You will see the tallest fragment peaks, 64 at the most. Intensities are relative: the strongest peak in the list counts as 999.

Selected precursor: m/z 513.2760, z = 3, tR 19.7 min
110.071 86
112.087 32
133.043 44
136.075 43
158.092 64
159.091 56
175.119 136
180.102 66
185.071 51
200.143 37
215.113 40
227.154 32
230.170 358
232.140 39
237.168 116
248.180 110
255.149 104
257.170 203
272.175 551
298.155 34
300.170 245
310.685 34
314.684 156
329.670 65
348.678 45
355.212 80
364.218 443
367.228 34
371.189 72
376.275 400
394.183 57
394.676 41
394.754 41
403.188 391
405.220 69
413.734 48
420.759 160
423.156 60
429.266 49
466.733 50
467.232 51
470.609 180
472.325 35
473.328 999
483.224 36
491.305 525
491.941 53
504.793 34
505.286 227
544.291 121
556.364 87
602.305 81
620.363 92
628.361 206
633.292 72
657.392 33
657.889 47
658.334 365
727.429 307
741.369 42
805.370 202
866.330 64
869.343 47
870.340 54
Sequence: (+229.16)-GAADNM(+15.99)LM(+15.99)PK(+229.16) - high
Modifications: a TMT 6/10/11-plex tag on the N-terminus, oxidation on M6, oxidation on M8 and a TMT 6/10/11-plex tag on K10
Chemical formula: C59[13C]8H114N14[15N]2O20S2
Calculated monoisotopic mass: 1536.8046 Da
Precursor error: +1.0 ppm
Share of listed intensity explained: 34%
Cleavages seen: 7 of 9
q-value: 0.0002
Observed mass: 1536.806 Da
Stretches of unproven order: G1-A3
Labelled peaks: 376.28 is y1; 473.33 is y2; 237.17 is y2++; 620.36 is y3; 310.69 is y3++; 367.23 is y4++; 429.27 is b3; 544.29 is b4; 658.33 is b5; 805.37 is b6; 556.36 is y3-CH4SO; 741.37 is b6-CH4SO; 491.94 is prec-CH4SO+++; 230.17 is tag ion

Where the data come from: The biological material was derived from Oceanidesulfovibrio marinus. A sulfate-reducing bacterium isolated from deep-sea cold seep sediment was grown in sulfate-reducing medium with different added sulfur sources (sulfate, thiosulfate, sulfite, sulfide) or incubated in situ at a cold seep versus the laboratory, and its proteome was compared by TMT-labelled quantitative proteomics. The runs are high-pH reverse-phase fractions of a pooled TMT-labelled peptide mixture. Recorded for this sample: run type: fraction series; strain: CS1; material: cells. Protease for the digest: trypsin. Instrument: Q Exactive Plus; fragmentation: HCD.